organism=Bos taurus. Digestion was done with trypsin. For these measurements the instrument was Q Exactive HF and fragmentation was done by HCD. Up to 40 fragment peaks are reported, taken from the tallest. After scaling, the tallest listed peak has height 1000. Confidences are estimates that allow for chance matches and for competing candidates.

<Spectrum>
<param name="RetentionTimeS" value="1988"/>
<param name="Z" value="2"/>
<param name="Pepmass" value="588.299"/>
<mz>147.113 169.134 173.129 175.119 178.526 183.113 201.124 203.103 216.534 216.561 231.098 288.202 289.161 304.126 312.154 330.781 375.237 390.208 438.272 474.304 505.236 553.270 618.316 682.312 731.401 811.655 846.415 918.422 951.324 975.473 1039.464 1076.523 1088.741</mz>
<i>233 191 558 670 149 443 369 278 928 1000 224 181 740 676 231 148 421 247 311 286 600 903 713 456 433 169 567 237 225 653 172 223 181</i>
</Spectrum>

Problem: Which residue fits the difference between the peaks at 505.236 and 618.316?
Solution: The difference is 113.080, which corresponds to leucine or isoleucine (L/I), residue mass 113.084.

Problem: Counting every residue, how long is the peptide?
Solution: 10 residues in total.

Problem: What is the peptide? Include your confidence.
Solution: VTEDLLTDNR (very strong)

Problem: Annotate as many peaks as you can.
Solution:
y1: 175.119
y2: 289.161
y4: 505.236
y5: 618.316
y6: 731.401
y8: 975.473
y9: 1076.523
b2: 201.124
b2-H2O: 183.113
b3-H2O: 312.154
a2: 173.129
int. TE-CO: 203.103
int. TE: 231.098

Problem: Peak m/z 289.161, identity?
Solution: m/z 289.161 = y2; the last 2 residues (NR), charge 1+.

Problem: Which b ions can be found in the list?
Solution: b2.